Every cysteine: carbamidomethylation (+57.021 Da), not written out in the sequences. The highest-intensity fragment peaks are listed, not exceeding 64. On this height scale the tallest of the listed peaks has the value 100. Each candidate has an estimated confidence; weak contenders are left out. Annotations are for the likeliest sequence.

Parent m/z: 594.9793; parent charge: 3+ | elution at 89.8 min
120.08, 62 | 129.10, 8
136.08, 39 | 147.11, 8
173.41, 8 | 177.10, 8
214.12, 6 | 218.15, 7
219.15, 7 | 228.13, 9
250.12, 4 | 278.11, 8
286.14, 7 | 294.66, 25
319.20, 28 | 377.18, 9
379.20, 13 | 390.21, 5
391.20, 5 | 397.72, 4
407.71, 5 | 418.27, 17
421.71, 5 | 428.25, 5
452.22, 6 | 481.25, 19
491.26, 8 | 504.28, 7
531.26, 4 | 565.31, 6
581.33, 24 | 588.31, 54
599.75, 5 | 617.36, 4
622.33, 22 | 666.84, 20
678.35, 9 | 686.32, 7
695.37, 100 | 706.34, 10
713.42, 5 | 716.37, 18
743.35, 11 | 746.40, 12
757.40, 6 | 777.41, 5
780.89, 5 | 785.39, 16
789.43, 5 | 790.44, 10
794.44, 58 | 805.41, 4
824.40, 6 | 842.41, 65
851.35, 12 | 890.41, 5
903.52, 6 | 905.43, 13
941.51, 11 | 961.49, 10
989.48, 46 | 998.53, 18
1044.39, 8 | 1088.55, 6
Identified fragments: y_1 147.11, y_2 218.15, y_3 319.20, y_4 418.27, y_5 581.33, y_6 695.37, y_7 794.44, y_7^2 397.72, y_8 941.51, y_9 998.53, b_3 228.13, b_5 452.22, b_6 565.31, b_7 622.33, b_8 785.39, b_9 842.41, b_9^2 421.71, b_10 989.48, b_11 1088.55, y_1-18 129.10, y_6-17 678.35, y_7-17 777.41, y_9-17^2 491.26, b_9-18 824.40, a_8 757.40, a_10 961.49, internal-VN 214.12, internal-NY-28 250.12, internal-NY 278.11, internal-VNY 377.18, Imm-F 120.08, Imm-Y 136.08
Candidate peptides:
1. VAGHSLGYGFVNYVTAK	0.99
Mods: none
Formula: C83H123N21O23
Theoretical neutral mass: 1781.9101 Da
Mass error: +3.4 ppm
Share of listed intensity explained: 66%
Bond coverage: 13 of 16
From protein: ELAV-like protein 1 (ELAVL1, Q15717)
Measured neutral mass: 1781.916 Da
Probably mixed in: IDTIEIITDR/2 at m/z 594.83, with y_3 391.20, y_4 504.28, y_5 617.36, y_6 746.40

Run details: Taxonomy: Homo sapiens. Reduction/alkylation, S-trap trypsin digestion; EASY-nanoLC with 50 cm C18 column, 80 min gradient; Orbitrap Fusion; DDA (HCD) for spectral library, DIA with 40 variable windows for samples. Digest: trypsin. The peptide ions were fragmented by HCD; the mass spectrometer was Orbitrap Fusion.